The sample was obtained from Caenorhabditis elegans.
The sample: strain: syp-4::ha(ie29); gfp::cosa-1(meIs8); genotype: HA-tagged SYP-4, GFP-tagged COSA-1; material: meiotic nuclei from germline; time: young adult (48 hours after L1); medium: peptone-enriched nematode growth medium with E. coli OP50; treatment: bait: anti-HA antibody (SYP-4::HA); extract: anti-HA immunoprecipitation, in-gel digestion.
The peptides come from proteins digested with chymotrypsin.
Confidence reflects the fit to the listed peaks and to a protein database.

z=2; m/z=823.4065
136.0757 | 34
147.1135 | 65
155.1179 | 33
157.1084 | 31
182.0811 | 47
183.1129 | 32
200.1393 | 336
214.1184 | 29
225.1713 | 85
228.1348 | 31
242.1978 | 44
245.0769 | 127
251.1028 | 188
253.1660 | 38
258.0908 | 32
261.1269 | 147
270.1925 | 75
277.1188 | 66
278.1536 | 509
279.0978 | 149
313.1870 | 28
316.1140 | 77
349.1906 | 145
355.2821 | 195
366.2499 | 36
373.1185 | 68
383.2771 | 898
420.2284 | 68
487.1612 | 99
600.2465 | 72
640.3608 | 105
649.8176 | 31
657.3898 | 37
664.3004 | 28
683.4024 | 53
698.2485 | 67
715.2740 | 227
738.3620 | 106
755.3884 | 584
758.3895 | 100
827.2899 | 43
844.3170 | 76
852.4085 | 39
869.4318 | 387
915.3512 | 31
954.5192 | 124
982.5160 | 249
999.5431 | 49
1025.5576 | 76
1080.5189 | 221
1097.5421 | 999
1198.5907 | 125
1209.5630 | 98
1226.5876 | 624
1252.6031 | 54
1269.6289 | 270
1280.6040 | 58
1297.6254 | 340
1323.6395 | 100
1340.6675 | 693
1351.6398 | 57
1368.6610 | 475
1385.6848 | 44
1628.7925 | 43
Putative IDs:
#1 RILPC(cam)DNLDEAAKM, 0.99
Mods: carbamidomethylation on C5
Precursor mass error: +1.3 ppm
Backbone bonds with an ion: 10 of 13
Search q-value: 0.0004
Protein: Succinate--CoA ligase [ADP-forming] subunit beta, mitochondrial (suca-1, P53588)
Taxon: Caenorhabditis elegans
Order taken from the database: R1-I2, P4-C5, K13-M14
Annotation:
| m/z | ion |
|---|---|
| 200.1393 | AK internal |
| 228.1348 | NL internal |
| 242.1978 | a2 |
| 245.0769 | DE internal |
| 253.1660 | b2-NH3 |
| 258.0908 | PC(cam) internal |
| 261.1269 | y2-NH3 |
| 270.1925 | b2 |
| 278.1536 | y2 |
| 316.1140 | DEA internal |
| 349.1906 | y3 |
| 355.2821 | a3 |
| 366.2499 | b3-NH3 |
| 373.1185 | PC(cam)D internal |
| 383.2771 | b3 |
| 420.2284 | y4 |
| 487.1612 | PC(cam)DN internal |
| 600.2465 | PC(cam)DNL internal |
| 640.3608 | b5 |
| 664.3004 | y6 |
| 715.2740 | PC(cam)DNLD internal |
| 738.3620 | b6-NH3 |
| 755.3884 | b6 |
| 852.4085 | b7-NH3 |
| 869.4318 | b7 |
| 954.5192 | a8 |
| 982.5160 | b8 |
| 1080.5189 | b9-NH3 |
| 1097.5421 | b9 |
| 1198.5907 | a10 |
| 1209.5630 | b10-NH3 |
| 1226.5876 | b10 |
| 1269.6289 | a11 |
| 1280.6040 | b11-NH3 |
| 1297.6254 | b11 |
| 1340.6675 | a12 |
| 1351.6398 | b12-NH3 |
| 1368.6610 | b12 |